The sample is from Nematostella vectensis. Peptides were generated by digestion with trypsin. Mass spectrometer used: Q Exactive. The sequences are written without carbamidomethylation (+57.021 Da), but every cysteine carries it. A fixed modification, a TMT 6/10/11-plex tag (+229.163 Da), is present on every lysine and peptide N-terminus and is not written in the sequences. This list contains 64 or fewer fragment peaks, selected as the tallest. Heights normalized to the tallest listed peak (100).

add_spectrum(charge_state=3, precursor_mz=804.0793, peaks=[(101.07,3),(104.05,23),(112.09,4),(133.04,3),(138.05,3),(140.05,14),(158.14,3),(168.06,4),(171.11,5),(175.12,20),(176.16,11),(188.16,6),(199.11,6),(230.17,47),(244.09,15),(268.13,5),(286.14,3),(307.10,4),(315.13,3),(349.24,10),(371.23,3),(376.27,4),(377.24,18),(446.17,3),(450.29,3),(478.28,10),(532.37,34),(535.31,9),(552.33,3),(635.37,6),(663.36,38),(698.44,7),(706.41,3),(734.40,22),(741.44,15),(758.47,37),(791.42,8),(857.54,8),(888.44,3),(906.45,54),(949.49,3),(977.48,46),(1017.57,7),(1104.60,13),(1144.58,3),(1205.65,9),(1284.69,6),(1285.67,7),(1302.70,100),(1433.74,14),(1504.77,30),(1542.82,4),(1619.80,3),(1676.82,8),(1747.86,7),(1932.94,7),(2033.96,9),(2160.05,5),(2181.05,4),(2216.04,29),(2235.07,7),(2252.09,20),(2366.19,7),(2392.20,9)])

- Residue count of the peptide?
  18 residues in total.

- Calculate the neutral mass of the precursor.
  Evaluating 3 × (m/z − 1.00728) gives 2409.216 Da.

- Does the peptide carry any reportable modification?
  Yes, modified as follows: deamidation on N7.

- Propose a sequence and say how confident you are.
  1. FTGQAGN[+0.9840]AMPTSCVPEKR [99%]

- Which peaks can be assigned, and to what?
  Q immonium = 101.07, M immonium = 104.05, R-NH3 immonium = 112.09, C(cam) immonium = 133.04, internal-PT-CO = 171.11, y(1) = 175.12, internal-PT = 199.11, tag ion = 230.17, internal-AGN[+0.9840] = 244.09, internal-PTS-H2O = 268.13, internal-PTS = 286.14, internal-AGN[+0.9840]A = 315.13, a(1) = 349.24, y(4)-NH3++ = 371.23, b(1) = 377.24, internal-PTSC = 446.17, a(2) = 450.29, b(2) = 478.28, y(2) = 532.37, b(3) = 535.31, a(4) = 635.37, b(4) = 663.36, a(5) = 706.41, b(5) = 734.40, y(4)-NH3 = 741.44, y(4) = 758.47, b(6) = 791.42, y(5) = 857.54, b(7)-H2O = 888.44, b(7) = 906.45, a(8) = 949.49, b(8) = 977.48, y(6) = 1017.57, y(7) = 1104.60, y(8) = 1205.65, y(9)-H2O = 1284.69, y(9)-NH3 = 1285.67, y(9) = 1302.70, y(10) = 1433.74, y(11) = 1504.77, y(12) = 1619.80, y(13) = 1676.82, y(14) = 1747.86, y(16) = 1932.94

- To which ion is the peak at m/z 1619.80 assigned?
  m/z 1619.80: y(12), the last 12 residues (NAMPTSCVPEKR), charge 1+.

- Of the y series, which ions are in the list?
  y1, y2, y4, y5, y6, y7, y8, y9, y10, y11, y12, y13, y14 and y16.

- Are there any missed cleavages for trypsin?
  The number of missed sites is 1: after K17.

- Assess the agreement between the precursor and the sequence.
  By calculation the m/z is 804.0802, which means an error of -1.1 ppm.